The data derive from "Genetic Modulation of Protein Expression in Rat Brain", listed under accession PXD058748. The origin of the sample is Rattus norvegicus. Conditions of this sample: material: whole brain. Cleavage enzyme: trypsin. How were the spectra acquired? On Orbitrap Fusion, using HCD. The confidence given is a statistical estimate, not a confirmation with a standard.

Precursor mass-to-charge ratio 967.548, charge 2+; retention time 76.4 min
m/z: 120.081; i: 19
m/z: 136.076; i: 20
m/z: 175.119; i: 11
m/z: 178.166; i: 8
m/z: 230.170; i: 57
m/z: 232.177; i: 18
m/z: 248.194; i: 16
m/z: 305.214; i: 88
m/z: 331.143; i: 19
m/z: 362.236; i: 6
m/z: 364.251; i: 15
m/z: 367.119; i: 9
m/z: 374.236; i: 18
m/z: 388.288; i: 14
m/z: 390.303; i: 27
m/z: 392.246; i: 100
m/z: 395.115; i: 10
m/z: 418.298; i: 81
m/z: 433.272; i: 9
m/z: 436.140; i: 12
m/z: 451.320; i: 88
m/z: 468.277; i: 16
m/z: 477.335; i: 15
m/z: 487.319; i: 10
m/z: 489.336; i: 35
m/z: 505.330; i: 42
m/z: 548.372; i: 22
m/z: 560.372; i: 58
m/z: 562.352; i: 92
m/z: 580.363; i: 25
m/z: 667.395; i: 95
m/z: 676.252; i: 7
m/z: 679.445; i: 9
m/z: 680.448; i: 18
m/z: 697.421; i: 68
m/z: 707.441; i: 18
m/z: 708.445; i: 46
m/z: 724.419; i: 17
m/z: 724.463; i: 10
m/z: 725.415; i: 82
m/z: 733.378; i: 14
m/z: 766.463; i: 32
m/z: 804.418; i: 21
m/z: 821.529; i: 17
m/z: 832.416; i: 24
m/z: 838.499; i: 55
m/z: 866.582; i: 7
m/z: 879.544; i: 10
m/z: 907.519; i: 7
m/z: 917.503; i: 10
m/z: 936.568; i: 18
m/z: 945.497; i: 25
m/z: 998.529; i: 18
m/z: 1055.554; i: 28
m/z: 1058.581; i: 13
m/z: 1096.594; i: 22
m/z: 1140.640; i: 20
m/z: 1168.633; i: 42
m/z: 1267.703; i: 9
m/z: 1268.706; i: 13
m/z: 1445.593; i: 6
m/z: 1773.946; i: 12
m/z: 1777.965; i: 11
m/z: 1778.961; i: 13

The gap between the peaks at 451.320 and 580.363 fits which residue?
Taking the difference yields 129.043, in agreement with glutamate (E), residue mass 129.043.

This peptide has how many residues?
Its length is 12 residues.

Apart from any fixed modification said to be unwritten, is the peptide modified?
Yes, a TMTpro tag on the N-terminus, carbamidomethylation on C6 and a TMTpro tag on K12.

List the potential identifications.
- (tmtpro)-SLGYLC(cam)GLVSEK(tmtpro), 99%

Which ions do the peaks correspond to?
451.32 y1
580.36 y2
667.40 y3
766.46 y4
879.54 y5
936.57 y6
1096.59 y7
392.25 b1
505.33 b2
562.35 b3
725.42 b4
838.50 b5
998.53 b6
1055.55 b7
1168.63 b8
1267.70 b9
487.32 b2-H2O
364.25 a1
477.34 a2
697.42 a4
1140.64 a8
331.14 internal LC(cam)G
136.08 Imm-Y
305.21 whole tag
1268.71 b9+i

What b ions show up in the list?
b1, b2, b3, b4, b5, b6, b7, b8 and b9.